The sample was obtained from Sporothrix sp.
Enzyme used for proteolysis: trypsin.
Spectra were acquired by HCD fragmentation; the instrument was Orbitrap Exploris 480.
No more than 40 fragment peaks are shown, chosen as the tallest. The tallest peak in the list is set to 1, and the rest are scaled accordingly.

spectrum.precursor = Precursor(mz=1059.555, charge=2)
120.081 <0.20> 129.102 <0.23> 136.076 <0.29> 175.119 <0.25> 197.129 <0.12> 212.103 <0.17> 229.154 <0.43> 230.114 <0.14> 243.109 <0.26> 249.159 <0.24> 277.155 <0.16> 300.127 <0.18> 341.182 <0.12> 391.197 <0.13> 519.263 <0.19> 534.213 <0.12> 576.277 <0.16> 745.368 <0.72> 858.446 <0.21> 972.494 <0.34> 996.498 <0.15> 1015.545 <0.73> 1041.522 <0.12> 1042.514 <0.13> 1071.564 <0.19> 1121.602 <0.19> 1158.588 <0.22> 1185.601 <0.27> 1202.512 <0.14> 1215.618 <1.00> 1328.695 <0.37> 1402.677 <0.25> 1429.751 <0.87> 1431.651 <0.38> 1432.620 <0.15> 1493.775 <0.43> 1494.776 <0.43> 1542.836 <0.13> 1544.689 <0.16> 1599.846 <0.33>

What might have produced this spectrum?
1. YINQGITLGSVNLPEVNMR (near certain)

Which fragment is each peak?
y1+ 175.119 | y6+ 745.368 | y7+ 858.446 | y8+ 972.494 | y9+ 1071.564 | y10+ 1158.588 | y11+ 1215.618 | y12+ 1328.695 | y13+ 1429.751 | y14+ 1542.836 | b2+ 277.155 | b3+ 391.197 | b4+ 519.263 | b5+ 576.277 | b15+ 1599.846 | a2+ 249.159 | int. NQ 243.109 | imm. Y 136.076

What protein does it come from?
phosphoglycerate dehydrogenase (SER33, A0ABP0AYF1, Sporothrix eucalyptigena), residues 392 to 410 (shared; other genes: 1).